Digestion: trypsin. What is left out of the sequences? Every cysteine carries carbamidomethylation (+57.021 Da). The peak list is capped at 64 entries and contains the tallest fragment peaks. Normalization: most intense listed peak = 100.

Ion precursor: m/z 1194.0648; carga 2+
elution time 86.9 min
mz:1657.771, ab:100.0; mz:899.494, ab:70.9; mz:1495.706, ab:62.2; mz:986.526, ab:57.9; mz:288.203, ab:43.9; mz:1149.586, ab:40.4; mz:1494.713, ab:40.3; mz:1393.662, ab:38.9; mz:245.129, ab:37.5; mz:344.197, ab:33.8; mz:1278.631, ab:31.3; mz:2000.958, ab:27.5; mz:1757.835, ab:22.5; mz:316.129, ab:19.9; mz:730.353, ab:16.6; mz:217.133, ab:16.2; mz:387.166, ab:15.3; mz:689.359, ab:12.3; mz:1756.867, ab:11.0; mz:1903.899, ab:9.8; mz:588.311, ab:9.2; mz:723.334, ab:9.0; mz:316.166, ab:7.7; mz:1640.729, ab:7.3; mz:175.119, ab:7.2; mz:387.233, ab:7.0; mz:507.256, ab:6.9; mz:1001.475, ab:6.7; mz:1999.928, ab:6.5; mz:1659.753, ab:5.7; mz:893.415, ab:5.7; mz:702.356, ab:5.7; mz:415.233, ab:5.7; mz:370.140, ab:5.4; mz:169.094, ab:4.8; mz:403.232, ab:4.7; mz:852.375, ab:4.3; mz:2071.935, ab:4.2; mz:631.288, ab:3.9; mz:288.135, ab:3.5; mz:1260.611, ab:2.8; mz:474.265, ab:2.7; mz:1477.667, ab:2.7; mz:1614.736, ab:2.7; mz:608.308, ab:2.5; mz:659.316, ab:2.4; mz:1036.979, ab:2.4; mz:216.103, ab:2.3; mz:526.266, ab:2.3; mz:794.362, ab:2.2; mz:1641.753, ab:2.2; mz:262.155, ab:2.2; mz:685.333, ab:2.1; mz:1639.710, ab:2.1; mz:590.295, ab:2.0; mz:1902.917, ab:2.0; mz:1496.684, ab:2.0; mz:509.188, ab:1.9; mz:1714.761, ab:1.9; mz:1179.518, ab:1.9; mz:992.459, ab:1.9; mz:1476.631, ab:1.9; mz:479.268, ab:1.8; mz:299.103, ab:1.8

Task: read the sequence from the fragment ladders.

The precursor ion at m/z 1194.0648 carries charge 2+, so its neutral mass is 2386.115 Da.

y ions: C-terminus first, starting mass water plus a proton (19.018):
y1 175.119: +156.101 = R
y2 288.203: +113.084 = L/I
y3 403.232: +115.029 = D
y4 474.265: +71.033 = A
y5 588.311: +114.046 = N
y6 689.359: +101.048 = T
y8 899.494: +210.135 = a gap consistent with L/I + P
y9 986.526: +87.032 = S
y10 1149.586: +163.060 = Y
y11 1278.631: +129.045 = E
y12 1393.662: +115.031 = D
y13 1494.713: +101.051 = T
y14 1657.771: +163.058 = Y
y16 1903.899: +246.128 = a gap consistent with F + V
y17 2000.958: +97.059 = P
From: last y ion; to: whole peptide (MH+); difference: 386.16 = residues not identified by this step

b series from the N-terminal end, starting value H+ (1.007):
b2 316.129: +315.122 = a gap consistent with E + W
b3 387.166: +71.037 = A
b5 631.288: +244.122 = a gap consistent with F + P, or L/I + M
b6 730.353: +99.065 = V
b7 893.415: +163.062 = Y

The complement of y 1903.899 lies 147.06 from b 631.288: F

Combined: [315.122 Da]APFVYTDEYS[210.135 Da]TNADLR. These steps give only the mass of each gap. L stands for leucine or isoleucine, which have the same mass.

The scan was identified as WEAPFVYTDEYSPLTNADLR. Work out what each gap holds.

315.122 = WE (calculated 315.122)
210.135 = PL (calculated 210.137)
Its calculated mass is 2386.112 Da, and the precursor gives 2386.115.

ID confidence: very high
Explained peaks:
1657.771 → y14
899.494 → y8
1495.706 → y13+i
986.526 → y9
288.203 → y2
1149.586 → y10
1494.713 → y13
1393.662 → y12
245.129 → PF internal
344.197 → PFV internal
1278.631 → y11
2000.958 → y17
316.129 → b2
730.353 → b6
217.133 → PF-CO internal
387.166 → b3
689.359 → y6
1903.899 → y16
588.311 → y5
723.334 → PFVYTD internal
316.166 → APF internal
1640.729 → y14-NH3
175.119 → y1
507.256 → PFVY internal
893.415 → b7
415.233 → APFV internal
403.232 → y3
631.288 → b5
288.135 → a2
1260.611 → y11-H2O
474.265 → y4
1477.667 → y13-NH3
608.308 → PFVYT internal
509.188 → YTDE internal
992.459 → y17-NH3²⁺